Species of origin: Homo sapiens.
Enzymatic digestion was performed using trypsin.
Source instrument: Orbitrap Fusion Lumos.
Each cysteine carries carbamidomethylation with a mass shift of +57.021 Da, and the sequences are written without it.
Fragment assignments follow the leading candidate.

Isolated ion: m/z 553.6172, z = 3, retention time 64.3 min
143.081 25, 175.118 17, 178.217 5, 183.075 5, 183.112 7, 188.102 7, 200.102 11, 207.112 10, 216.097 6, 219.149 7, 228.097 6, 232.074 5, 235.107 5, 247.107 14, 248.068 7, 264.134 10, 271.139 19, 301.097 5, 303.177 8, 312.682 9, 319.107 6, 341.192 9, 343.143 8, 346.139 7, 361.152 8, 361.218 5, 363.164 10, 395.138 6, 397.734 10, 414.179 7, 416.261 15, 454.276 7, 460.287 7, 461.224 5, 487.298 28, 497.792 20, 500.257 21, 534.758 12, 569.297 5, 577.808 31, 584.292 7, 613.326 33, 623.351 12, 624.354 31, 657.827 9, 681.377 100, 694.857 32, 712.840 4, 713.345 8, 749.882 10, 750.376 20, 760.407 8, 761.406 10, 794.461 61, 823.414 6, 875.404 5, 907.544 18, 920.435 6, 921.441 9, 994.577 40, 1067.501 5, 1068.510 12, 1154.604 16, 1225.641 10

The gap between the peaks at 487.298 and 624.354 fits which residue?
That is a gap of 137.056, so it matches histidine (H) (residue mass 137.059).

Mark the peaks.
  175.12 y1 +R
  303.18 y2 +Q
  416.26 y3 +L
  487.30 y4 +A
  624.35 y5 +H
  312.68 y5++
  681.38 y6 +G
  341.19 y6++
  794.46 y7 +L
  397.73 y7++
  907.54 y8 +L
  454.28 y8++
  994.58 y9 +S
  497.79 y9++
  1154.60 y10 +C
  577.81 y10++
  1225.64 y11 +A
  613.33 y11++
  694.86 y12++ +Y
  143.08 b2 +AA
  271.14 b3 +Q
  569.30 y10-NH3++
  749.88 y13-H2O++
  750.38 y13-NH3++
  200.10 internal-AQ
  207.11 internal-YA-CO
  232.07 internal-AC
  235.11 internal-YA
  248.07 internal-CS
  301.10 internal-ACS-H2O
  319.11 internal-ACS
  343.14 internal-CSL-H2O
  361.15 internal-CSL
  363.16 internal-AQY
  395.14 internal-YAC

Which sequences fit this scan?
AAQYACSLLGHALQR (0.99)

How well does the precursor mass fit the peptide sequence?
Theoretical m/z 553.6192; mass error -3.7 ppm.

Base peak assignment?
The annotation at m/z 681.377 is y6, which stands for the last 6 residues (GHALQR), charge 1+.

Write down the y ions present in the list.
y1, y2, y3, y4, y5, y6, y7, y8, y9, y10, y11 and y12.

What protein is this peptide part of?
Peroxisomal membrane protein 11B (PEX11B, O96011), residues 20 to 34.